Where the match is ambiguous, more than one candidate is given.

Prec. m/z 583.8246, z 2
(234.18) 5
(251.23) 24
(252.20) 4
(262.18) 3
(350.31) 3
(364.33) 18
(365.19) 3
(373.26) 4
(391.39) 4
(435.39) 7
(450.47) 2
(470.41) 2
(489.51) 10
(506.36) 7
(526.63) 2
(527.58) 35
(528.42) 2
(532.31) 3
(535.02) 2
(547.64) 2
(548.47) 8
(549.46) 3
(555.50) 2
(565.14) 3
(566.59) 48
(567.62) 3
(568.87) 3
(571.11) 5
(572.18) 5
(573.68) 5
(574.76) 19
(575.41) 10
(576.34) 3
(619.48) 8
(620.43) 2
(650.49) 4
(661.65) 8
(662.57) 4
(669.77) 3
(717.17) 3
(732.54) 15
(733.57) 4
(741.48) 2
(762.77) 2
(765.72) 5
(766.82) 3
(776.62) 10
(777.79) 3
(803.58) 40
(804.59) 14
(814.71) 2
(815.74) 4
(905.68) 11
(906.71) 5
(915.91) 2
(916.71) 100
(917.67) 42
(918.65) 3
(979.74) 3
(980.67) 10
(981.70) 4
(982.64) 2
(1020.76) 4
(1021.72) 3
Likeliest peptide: LHLALLDEDK (0.99)
Modifications: none
Formula: C52H87N13O17
Calculated mass: 1165.6343 Da
Mass error: +0.3 ppm
Share of listed intensity explained: 70%
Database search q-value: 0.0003
Precursor neutral mass: 1165.635 Da
Fragment ions:
916.71 y8
917.67 y8+i
803.58 y7
527.58 y9^2
251.23 b2
574.76 precursor-H2O^2
364.33 b3
732.54 y6
804.59 y7+i
905.68 b8
776.62 b7
619.48 y5
548.47 b5
661.65 b6
506.36 y4
435.39 b4
906.71 b8+i
733.57 y6+i
1020.76 b9
373.26 y3-H2O
391.39 y3
662.57 b6+i
262.18 y2
549.46 b5+i
777.79 b7+i
365.19 b3+i
1021.72 b9+i
620.43 y5+i

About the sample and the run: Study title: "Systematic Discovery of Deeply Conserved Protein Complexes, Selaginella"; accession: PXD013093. The origin of the sample is Selaginella moellendorffii. The sample: run type: fraction series; material: green tissue; extract: native protein extract, size exclusion chromatography; fraction: SEC fraction 30. Digestion: trypsin. Spectrometer: Orbitrap Fusion Lumos. The fragment scans are low resolution (about ±0.5 m/z).